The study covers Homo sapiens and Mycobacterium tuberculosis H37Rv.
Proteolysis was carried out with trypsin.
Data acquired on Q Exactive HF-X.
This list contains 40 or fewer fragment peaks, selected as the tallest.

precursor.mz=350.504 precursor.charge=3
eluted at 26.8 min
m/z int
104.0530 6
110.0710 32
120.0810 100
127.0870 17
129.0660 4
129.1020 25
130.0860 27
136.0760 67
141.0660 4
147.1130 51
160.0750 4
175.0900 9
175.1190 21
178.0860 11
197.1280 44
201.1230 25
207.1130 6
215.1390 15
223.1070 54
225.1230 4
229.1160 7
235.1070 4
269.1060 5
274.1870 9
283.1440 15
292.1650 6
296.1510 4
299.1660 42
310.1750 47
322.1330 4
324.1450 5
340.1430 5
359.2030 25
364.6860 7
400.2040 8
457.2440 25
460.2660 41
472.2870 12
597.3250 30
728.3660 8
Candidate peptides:
  SYAMHWVR (99%)
Calculated monoisotopic mass: 1048.4913 Da | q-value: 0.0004 | Peptide ends: one end was not made by the enzyme | Order not fixed by the main ion series: S1-Y2
Annotated peaks: 175.1190 -> y1; 274.1870 -> y2; 460.2660 -> y3; 597.3250 -> y4; 299.1660 -> y4++; 728.3660 -> y5; 364.6860 -> y5++; 400.2040 -> y6++; 223.1070 -> a2; 340.1430 -> internal-AMH; 104.0530 -> M immonium; 110.0710 -> H immonium; 136.0760 -> Y immonium